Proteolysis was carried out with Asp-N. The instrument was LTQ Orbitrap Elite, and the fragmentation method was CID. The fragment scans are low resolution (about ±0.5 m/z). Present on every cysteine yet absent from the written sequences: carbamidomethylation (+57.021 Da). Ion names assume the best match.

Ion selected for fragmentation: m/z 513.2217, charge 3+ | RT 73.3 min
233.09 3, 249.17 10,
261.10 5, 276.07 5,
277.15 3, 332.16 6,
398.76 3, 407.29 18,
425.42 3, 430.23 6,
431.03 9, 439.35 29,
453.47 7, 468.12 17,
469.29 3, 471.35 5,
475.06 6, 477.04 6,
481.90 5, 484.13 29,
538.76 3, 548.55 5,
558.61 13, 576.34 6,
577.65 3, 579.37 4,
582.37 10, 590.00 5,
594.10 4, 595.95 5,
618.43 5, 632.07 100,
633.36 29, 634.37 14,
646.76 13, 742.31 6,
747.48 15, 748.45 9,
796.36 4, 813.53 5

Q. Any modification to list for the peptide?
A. The answer is no.

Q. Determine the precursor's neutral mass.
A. From (m/z − 1.00728) × 3 we get 1536.643 Da.

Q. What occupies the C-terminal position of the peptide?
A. K (lysine).

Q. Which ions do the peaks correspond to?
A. 576.34 (y5) | 633.36 (y6) | 796.36 (y7) | 398.76 (y7++) | 558.61 (y9++) | 632.07 (y10++) | 276.07 (b2) | 579.37 (b4) | 742.31 (b5) | 453.47 (b6++) | 481.90 (b7++) | 634.37 (y6 13C)

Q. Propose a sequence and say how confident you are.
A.
  DCFRYYGGWADK, confident, 99%

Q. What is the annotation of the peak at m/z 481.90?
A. The ion b7++ gives the peak at m/z 481.90; it corresponds to the first 7 residues (DCFRYYG), charge 2+.

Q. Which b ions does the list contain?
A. b2, b4, b5, b6 and b7.

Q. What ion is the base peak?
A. The ion observed at m/z 632.07 is y10++. It represents the last 10 residues (FRYYGGWADK), charge 2+.